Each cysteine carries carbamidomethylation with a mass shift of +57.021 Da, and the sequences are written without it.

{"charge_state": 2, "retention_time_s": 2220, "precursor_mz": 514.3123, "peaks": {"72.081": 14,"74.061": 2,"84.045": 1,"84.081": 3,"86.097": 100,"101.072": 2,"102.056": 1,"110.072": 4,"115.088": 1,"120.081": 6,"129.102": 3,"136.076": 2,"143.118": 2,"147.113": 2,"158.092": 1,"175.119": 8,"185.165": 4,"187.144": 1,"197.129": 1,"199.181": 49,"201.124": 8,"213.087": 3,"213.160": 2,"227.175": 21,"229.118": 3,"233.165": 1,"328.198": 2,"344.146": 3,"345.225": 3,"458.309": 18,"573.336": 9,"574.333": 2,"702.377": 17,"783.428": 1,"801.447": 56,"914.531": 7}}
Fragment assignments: 72.081 = Imm-V, 84.045 = Imm-E-18, 86.097 = Imm-L/I, 102.056 = Imm-E, 158.092 = y1-17, 175.119 = y1, 185.165 = internal IV-28, 199.181 = a2, 201.124 = internal VE-28, 213.160 = internal IV, 227.175 = b2, 229.118 = internal VE, 328.198 = y3-17, 344.146 = internal VED, 345.225 = y3, 458.309 = y4, 573.336 = y5, 702.377 = y6, 801.447 = y7, 914.531 = y8
Putative peptide: IIVEDLGIR (confidence 99%)
Matched intensity: 90%; Bonds covered: 7 of 8; Protein: D-alanine--D-alanine ligase (ddl, B0MEK8); Taxon: Anaerostipes caccae; Measured neutral mass: 1026.610 Da

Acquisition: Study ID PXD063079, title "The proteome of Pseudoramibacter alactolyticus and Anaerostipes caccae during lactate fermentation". Species listed for the study: Anaerostipes caccae and Pseudoramibacter alactolyticus. Sample conditions: material: cells; time: mid-exponential phase. The digest was prepared with trypsin. Spectra were acquired by HCD fragmentation; the instrument was Q Exactive.